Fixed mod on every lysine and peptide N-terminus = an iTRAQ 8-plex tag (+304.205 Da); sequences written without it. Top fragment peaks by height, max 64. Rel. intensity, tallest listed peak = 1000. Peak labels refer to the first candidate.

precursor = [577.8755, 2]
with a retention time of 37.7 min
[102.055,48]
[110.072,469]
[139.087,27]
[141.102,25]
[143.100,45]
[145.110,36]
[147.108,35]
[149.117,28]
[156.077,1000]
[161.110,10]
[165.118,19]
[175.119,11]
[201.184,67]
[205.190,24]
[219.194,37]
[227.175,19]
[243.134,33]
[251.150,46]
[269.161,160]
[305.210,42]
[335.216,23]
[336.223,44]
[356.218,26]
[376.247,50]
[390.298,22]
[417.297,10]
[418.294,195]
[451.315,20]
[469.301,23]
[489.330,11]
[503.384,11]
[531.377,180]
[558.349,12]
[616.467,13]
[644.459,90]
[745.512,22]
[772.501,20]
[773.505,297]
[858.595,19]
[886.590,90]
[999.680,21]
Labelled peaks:
156.08 → y1
269.16 → y2
418.29 → b1
531.38 → b2
644.46 → b3
773.51 → b4
886.59 → b5
999.68 → b6
251.15 → y2-H2O
390.30 → a1
503.38 → a2
616.47 → a3
745.51 → a4
858.60 → a5
227.18 → int LI
243.13 → int IE
356.22 → int LIE
469.30 → int LIEI
102.06 → imm E
110.07 → imm H
305.21 → tag ion
Top hit: LLIEILH
Confidence in the match: fairly high
Molecular formula: C48[13C]7H95N12[15N]O13; Theoretical neutral mass: 1153.7377 Da; Intensity explained: 84%; Cleavages seen: 6 of 6; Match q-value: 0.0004

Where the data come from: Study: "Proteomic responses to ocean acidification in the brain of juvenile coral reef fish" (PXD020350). The analysed material came from Acanthochromis polyacanthus. Conditions of this sample: material: whole brain; time: juvenile, 5 weeks old; extract: protein, tryptic peptides, SCX fractionated; mixed channels: control and elevated CO2 (short-term, long-term, inter-generational) for sensitive and tolerant parental phenotypes. Digestion enzyme: trypsin. Run on Q Exactive HF.